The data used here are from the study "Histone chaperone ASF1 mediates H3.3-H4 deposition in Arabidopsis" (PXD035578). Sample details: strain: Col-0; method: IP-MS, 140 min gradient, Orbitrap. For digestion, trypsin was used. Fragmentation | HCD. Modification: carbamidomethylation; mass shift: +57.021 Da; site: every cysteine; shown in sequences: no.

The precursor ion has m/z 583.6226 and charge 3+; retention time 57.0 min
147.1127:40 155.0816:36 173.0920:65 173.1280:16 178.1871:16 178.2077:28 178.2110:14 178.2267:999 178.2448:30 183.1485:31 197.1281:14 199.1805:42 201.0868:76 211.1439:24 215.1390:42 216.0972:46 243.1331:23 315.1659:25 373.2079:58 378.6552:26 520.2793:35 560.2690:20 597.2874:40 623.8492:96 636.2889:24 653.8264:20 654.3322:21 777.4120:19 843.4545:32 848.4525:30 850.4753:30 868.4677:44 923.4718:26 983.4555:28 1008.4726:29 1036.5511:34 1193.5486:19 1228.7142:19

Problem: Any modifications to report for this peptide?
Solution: No reportable modification.

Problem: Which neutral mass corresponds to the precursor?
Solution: With 1.00728 as the proton mass, (m/z − 1.00728) × 3 = 1747.846 Da.

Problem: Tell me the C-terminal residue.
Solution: Lysine (K)

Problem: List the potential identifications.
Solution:
* AEELLGQCAEKFPEK | very strong, 99%

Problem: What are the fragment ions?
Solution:
y1	147.1127
y3	373.2079
y4	520.2793
y6	777.4120
y7	848.4525
y8	1008.4726
y10	1193.5486
y10²⁺	597.2874
y11²⁺	653.8264
b2	201.0868
a2	173.0920
y11²⁺ 13C	654.3322

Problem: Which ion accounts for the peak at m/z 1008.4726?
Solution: Ion: y8. m/z: 1008.4726. Corresponds to the last 8 residues (CAEKFPEK), charge 1+.

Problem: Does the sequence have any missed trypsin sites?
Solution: After K11; 1 in total.